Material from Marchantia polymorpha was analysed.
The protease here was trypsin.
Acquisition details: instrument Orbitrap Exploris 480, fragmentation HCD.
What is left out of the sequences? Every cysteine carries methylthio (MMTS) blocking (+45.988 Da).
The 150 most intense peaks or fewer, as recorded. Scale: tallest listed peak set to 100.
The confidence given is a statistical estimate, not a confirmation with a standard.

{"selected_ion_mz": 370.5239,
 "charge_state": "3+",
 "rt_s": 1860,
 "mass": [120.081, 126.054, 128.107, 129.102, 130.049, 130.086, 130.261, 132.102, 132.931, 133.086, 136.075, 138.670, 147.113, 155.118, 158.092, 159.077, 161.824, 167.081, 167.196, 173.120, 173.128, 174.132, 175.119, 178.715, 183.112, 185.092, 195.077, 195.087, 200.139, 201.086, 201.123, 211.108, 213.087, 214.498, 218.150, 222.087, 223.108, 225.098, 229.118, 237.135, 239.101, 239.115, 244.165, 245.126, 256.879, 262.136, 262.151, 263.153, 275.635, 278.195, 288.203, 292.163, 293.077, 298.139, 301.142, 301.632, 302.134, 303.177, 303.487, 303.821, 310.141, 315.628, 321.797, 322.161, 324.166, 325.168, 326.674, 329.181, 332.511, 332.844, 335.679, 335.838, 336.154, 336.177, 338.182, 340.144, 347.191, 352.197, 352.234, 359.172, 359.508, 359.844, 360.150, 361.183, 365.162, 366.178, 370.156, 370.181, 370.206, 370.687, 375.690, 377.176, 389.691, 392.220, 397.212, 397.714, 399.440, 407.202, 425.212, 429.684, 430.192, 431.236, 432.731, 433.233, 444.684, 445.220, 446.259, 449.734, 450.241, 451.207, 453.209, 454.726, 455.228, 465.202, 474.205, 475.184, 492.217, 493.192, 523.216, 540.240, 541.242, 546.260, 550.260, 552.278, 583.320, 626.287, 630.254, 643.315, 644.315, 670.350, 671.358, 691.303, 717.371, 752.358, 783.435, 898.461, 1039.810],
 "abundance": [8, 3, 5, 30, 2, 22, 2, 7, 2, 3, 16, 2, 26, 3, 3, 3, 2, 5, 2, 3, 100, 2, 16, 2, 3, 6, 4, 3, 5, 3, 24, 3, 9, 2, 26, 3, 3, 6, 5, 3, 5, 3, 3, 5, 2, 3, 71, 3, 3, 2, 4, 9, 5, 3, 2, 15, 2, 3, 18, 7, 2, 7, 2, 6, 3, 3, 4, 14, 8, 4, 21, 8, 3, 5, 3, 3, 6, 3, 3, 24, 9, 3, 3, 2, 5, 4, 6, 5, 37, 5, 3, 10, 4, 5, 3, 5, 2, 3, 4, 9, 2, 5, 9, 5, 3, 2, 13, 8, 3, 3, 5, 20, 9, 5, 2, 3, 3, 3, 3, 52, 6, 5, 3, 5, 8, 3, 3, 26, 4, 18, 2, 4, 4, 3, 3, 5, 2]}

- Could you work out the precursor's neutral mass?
  1108.550 Da [(m/z − 1.00728) × 3].

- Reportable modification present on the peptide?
  No, nothing to report.

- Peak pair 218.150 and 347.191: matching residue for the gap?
  The gap comes to 129.041. The residue that fits is glutamate (E), residue mass 129.043.

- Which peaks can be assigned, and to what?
  147.113 y1 | 218.150 y2 | 347.191 y3 | 446.259 y4 | 583.320 y5 | 292.163 y5^2 | 670.350 y6 | 335.679 y6^2 | 783.435 y7 | 392.220 y7^2 | 898.461 y8 | 449.734 y8^2 | 332.511 y9^3 | 129.102 y1-18 | 130.086 y1-17 | 200.139 y2-18 | 201.123 y2-17 | 329.181 y3-18 | 326.674 y6-18^2 | 195.077 b2-17 | 324.166 int(SHV) | 338.182 int(LSH) | 366.178 int(HVE) | 453.209 int(DLSH) | 550.260 int(PDLSH) | 332.844 y9^3 iso1 | 336.177 y6^2 iso1 | 450.241 y8^2 iso1 | 671.358 y6 iso1

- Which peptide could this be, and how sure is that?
  NPDLSHVEAK
Assignment confidence: very strong